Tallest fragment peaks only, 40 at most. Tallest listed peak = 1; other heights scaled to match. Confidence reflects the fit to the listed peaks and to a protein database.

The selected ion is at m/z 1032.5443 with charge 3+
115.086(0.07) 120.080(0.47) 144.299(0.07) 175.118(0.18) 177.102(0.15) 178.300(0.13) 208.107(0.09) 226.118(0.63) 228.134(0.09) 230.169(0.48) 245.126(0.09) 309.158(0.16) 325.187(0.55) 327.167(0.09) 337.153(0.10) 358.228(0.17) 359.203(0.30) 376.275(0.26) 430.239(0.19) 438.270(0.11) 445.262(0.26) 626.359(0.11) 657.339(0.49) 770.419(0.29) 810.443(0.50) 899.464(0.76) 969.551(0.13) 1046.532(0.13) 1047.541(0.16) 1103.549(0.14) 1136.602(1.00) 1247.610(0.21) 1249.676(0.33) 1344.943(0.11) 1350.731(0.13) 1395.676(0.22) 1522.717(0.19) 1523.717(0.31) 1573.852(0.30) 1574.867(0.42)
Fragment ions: {"y1+": 175.118, "y3+": 359.203, "y4+": 430.239, "y6+": 626.359, "y8+": 810.443, "y11+": 1136.602, "y12+": 1249.676, "y15+": 1573.852, "b1+": 358.228, "b2+": 445.262, "b4+": 657.339, "b5+": 770.419, "b6+": 899.464, "b7+": 1046.532, "b8+": 1103.549, "b10+": 1247.610, "y2-NH3+": 245.126, "internal-QP": 226.118, "internal-QV": 228.134, "internal-PQV": 325.187, "internal-PTQ": 327.167, "internal-PQVL": 438.270, "imm(F)": 120.080, "cleaved tag": 230.169, "b7+ M+1": 1047.541, "y15+ M+1": 1574.867}
Assignment: [+229.1629]-QSPDLEFGSGFQPQVLPTQPSPVAPSR - 90%
Mods: a TMT 6/10/11-plex tag on the N-terminus
Molecular formula: C136[13C]4H216N35[15N]O43
Calculated monoisotopic mass: 3094.5927 Da
Share of listed intensity explained: 80%
Bonds covered: 16 of 26
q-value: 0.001
Protein: ER membrane protein complex subunit 1 (Emc1, Q8C7X2)
Species: Mus musculus
Observed mass: 3094.611 Da

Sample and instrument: Organisms in this study: Homo sapiens and Mus musculus. Recorded for this sample: method: TMT isobaric labelling, high pH reversed-phase fractionation, nanoLC-MS/MS DDA; fraction: fraction 11. Digestion: trypsin. Peptides were fragmented with HCD.